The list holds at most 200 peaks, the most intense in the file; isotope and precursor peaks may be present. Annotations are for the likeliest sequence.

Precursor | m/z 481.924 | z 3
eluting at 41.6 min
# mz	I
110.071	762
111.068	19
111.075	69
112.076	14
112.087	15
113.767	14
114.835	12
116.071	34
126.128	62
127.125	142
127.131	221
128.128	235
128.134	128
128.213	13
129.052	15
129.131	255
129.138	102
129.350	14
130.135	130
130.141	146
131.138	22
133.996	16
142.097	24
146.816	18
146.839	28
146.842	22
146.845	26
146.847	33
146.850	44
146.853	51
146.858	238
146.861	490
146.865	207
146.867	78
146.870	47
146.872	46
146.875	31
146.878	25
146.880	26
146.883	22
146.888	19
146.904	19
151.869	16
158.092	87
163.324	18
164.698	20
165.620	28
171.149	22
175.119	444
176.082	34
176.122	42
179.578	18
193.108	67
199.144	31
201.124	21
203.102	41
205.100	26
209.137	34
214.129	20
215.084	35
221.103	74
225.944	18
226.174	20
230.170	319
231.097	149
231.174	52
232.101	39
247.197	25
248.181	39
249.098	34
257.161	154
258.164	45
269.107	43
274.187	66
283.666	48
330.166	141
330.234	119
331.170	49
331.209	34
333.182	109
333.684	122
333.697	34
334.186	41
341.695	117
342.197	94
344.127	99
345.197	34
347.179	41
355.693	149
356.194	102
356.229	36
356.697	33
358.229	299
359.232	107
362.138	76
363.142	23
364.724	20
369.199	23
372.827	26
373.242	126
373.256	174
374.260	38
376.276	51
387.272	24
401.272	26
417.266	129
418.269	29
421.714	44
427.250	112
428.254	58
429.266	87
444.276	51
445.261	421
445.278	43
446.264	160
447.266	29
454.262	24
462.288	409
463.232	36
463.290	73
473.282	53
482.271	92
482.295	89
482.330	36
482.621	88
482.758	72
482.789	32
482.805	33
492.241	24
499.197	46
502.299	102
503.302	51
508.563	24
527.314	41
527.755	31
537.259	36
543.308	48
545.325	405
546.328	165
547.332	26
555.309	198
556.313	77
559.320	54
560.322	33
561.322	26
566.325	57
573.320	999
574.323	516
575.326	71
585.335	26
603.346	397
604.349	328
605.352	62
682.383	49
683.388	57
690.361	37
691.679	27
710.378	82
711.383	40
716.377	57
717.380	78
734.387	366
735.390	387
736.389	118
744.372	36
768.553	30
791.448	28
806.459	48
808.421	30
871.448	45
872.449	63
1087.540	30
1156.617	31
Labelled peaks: 175.119: y1 +R | 274.187: y2 +V | 373.256: y3 +V | 502.299: y4 +E | 603.346: y5 +T | 734.387: y6 +M | 871.448: y7 +H | 358.229: b1 +[+229.1629]-Q | 445.261: b2 +S | 573.320: b3 +Q | 710.378: b4 +H | 355.693: b4 2+ | 158.092: y1-NH3 | 257.161: y2-NH3 | 356.229: y3-NH3 | 585.335: y5-H2O | 716.377: y6-H2O | 427.250: b2-H2O | 555.309: b3-H2O | 347.179: b4-NH3 2+ | 330.234: a1 | 417.266: a2 | 545.325: a3 | 682.383: a4 | 171.149: internal VV-CO | 199.144: internal VV | 203.102: internal TE-CO | 231.097: internal TE | 269.107: internal HM | 330.166: internal TEV | 344.127: internal MTE-H2O | 362.138: internal MTE | 499.197: internal HMTE | 110.071: Imm-H | 112.087: Imm-R-NH3 | 230.170: whole tag | 126.128: tag reporter | 127.125: tag reporter | 127.131: tag reporter | 128.128: tag reporter | 128.134: tag reporter | 129.131: tag reporter | 129.138: tag reporter | 130.135: tag reporter | 130.141: tag reporter | 131.138: tag reporter | 111.075: Imm-H iso1 | 112.076: Imm-H iso2 | 176.122: y1 iso1 | 231.174: whole tag iso1 | 232.101: internal TE iso1 | 258.164: y2-NH3 iso1 | 331.170: internal TEV iso1 | 356.194: b4 2+ iso1 | 356.697: b4 2+ iso2 | 359.232: b1 iso1 | 363.142: internal MTE iso1 | 374.260: y3 iso1 | 418.269: a2 iso1 | 428.254: b2-H2O iso1 | 446.264: b2 iso1 | 447.266: b2 iso2 | 503.302: y4 iso1 | 546.328: a3 iso1 | 547.332: a3 iso2 | 556.313: b3-H2O iso1 | 574.323: b3 iso1 | 575.326: b3 iso2 | 711.383: b4 iso1
Peptide matches:
1. [+229.1629]-QSQHMTEVVR: 99%
Elemental formula: C57[13C]4H103N18[15N]O19S | Intensity explained: 62% | Bond coverage: 9 of 9 | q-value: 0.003 | Source protein: Cellular tumor antigen p53 (TP53, P04637) | Taxon: Homo sapiens | Residues whose order the peaks leave open: none

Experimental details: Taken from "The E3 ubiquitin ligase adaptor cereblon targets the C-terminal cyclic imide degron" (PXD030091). The study's record names Homo sapiens and Bos taurus. Sample conditions: strain: HEK293T; material: cells. Protease for the digest: trypsin. Instrument and fragmentation method: Orbitrap Fusion Lumos, HCD.